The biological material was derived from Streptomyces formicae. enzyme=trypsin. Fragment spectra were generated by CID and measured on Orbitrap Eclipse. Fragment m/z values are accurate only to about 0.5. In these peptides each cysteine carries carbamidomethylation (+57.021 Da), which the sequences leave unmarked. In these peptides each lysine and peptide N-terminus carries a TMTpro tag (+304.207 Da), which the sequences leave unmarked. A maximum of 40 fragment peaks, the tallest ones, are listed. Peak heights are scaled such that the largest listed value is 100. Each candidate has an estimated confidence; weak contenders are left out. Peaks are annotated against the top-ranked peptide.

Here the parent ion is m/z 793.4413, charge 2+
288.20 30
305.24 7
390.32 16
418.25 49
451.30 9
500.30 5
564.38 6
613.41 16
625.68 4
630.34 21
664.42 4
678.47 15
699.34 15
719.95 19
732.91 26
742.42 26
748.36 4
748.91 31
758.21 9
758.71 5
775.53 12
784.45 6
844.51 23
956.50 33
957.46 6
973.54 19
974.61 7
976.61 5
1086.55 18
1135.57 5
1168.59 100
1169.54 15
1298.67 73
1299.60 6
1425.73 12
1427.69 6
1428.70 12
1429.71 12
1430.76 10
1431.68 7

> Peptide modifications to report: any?
Negative.

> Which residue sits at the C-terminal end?
Arginine, written R.

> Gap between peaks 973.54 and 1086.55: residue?
The gap amounts to 113.01; the matching residue is leucine or isoleucine (L/I) at residue mass 113.08.

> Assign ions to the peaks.
288.20 is y2 | 390.32 is a1 | 418.25 is b1 | 500.30 is y4 | 613.41 is y5 | 630.34 is b3 | 742.42 is y6 | 784.45 is p-H2O^2 | 844.51 is b5 | 956.50 is y8 | 957.46 is y8 13C | 973.54 is b6 | 974.61 is b6 13C | 1086.55 is b7 | 1168.59 is y10 | 1169.54 is y10 13C | 1298.67 is b9 | 1299.60 is b9 13C

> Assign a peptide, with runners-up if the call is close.
IPDVDELPDLR
Match confidence: 99%

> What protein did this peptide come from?
2-oxoglutarate oxidoreductase, alpha subunit (KY5_4744c, A0A291QDR7), residues 441 to 451.

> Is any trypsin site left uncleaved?
No missed sites.

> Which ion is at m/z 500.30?
What appears at m/z 500.30 is y4, namely the last 4 residues (PDLR), charge 1+.

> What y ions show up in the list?
y2, y4, y5, y6, y8 and y10.